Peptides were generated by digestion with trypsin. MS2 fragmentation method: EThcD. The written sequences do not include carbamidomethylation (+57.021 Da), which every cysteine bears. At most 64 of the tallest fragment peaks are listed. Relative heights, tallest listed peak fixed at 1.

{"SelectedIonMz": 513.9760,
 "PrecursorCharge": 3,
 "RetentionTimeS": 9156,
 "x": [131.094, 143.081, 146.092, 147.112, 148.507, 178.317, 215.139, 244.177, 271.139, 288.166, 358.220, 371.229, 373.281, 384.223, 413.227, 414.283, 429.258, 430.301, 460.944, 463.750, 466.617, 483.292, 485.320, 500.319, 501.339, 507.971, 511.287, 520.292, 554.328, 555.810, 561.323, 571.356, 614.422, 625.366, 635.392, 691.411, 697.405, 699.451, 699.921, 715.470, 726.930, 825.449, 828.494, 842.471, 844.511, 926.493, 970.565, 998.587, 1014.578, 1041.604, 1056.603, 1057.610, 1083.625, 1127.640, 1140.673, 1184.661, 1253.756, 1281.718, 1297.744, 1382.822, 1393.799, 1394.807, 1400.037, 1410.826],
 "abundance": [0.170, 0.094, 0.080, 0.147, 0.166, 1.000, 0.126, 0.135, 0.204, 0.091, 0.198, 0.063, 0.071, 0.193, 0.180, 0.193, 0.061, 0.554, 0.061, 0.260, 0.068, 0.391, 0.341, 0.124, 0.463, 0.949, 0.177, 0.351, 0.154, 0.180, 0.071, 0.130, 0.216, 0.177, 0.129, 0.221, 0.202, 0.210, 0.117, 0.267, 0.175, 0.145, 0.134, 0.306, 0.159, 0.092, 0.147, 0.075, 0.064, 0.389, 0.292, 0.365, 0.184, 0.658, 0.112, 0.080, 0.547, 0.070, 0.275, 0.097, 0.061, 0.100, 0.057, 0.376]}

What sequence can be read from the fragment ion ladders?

A neutral mass of 1538.906 Da follows from the precursor at m/z 513.9760 with charge 3+.

y series, C-terminal end first, starting from the mass of water plus a proton (19.018):
y1 147.112: +128.094 = K
y3 373.281: +226.169 = a mass that would fit L/I + L/I
y4 430.301: +57.020 = G
y5 501.339: +71.038 = A
y6 614.422: +113.083 = L/I
y7 715.470: +101.048 = T
y8 844.511: +129.041 = E
From the final y ion to the whole peptide (MH+): 695.40 = residues left unassigned

The b ladder begins at 1.007 (a proton) and is read from the N-terminus:
b2 143.081: +142.074 = a mass that would fit A + A
b3 271.139: +128.058 = Q
b4 384.223: +113.084 = L/I
b5 483.292: +99.069 = V
b6 554.328: +71.036 = A
b7 625.366: +71.038 = A
b9 825.449: +200.083 = a gap, perhaps A + E
b10 926.493: +101.044 = T
b(n) 1393.799: +467.306 = residues left unassigned
Between the last b ion and the whole peptide (MH+ - H2O): 128.10 = K

From b 625.366, y 844.511 and the neutral mass: 71.04 = A

These steps get as far as {142.074}QLVAAAETLAG{226.169}K, leaving the gaps open. Any L could be I.

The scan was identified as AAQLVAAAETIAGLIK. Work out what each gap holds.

142.074 = AA (calculated 142.074)
226.169 = LI (calculated 226.168)
Its calculated mass is 1538.903 Da, and the precursor gives 1538.906.

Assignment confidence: confident
Peak labels: 147.11 -> y1 +K, 373.28 -> y3 +LI, 430.30 -> y4 +G, 501.34 -> y5 +A, 614.42 -> y6 +I, 715.47 -> y7 +T, 844.51 -> y8 +E, 635.39 -> y13^2+, 466.62 -> y14^3+ +Q, 131.09 -> z1 +K, 244.18 -> z2 +I, 414.28 -> z4 +GL, 485.32 -> z5 +A, 699.45 -> z7 +TI, 828.49 -> z8 +E, 970.57 -> z10 +AA, 1041.60 -> z11 +A, 1140.67 -> z12 +V, 1253.76 -> z13 +L, 691.41 -> z14^2+ +Q, 726.93 -> z15^2+ +A, 143.08 -> b2 +AA, 271.14 -> b3 +Q, 384.22 -> b4 +L, 483.29 -> b5 +V, 554.33 -> b6 +A, 625.37 -> b7 +A, 825.45 -> b9 +AE, 926.49 -> b10 +T, 1393.80 -> b15, 288.17 -> c3 +AAQ, 500.32 -> c5 +LV, 571.36 -> c6 +A, 842.47 -> c9 +AAE, 1056.60 -> c11 +TI, 1127.64 -> c12 +A, 1184.66 -> c13 +G, 1297.74 -> c14 +L, 1410.83 -> c15 +I, 1382.82 -> z14+H, 507.97 -> p-H2O^3+, 215.14 -> internal TI, 1057.61 -> c11 M+1, 1394.81 -> b15 M+1